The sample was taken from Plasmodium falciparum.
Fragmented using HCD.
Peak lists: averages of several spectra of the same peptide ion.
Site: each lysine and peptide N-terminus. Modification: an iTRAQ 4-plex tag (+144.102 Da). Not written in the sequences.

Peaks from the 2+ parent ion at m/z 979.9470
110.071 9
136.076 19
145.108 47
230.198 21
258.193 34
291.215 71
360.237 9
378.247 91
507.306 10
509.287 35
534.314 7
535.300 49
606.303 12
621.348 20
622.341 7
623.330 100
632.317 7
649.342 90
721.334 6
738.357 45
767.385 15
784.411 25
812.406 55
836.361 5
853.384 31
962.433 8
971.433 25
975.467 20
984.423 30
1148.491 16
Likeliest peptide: LYNNYYMDDNMSK [secure]
Elemental formula: C80[13C]6H127N19[15N]2O27S2
Calculated mass: 1957.8794 Da
Share of listed intensity explained: 94%
Bond coverage: 11 of 12
Stretches of unproven order: Y2-N3
Assignments:
110.071 9 [none]
136.076 19 [immonium Y]
145.108 47 [cleaved tag]
230.198 21 [a1+]
258.193 34 [b1+]
291.215 71 [y1+]
360.237 9 [y2-H2O+]
378.247 91 [y2+]
507.306 10 [a3+]
509.287 35 [y3+]
534.314 7 [none]
535.300 49 [b3+]
606.303 12 [y4-NH3+]
621.348 20 [a4+]
622.341 7 [a4+ iso1]
623.330 100 [y4+]
632.317 7 [b4-NH3+]
649.342 90 [b4+]
721.334 6 [y5-NH3+]
738.357 45 [y5+]
767.385 15 [none]
784.411 25 [a5+]
812.406 55 [b5+]
836.361 5 [y6-NH3+]
853.384 31 [y6+]
962.433 8 [none]
971.433 25 [prec-NH3++]
975.467 20 [b6+]
984.423 30 [y7+]
1148.491 16 [none]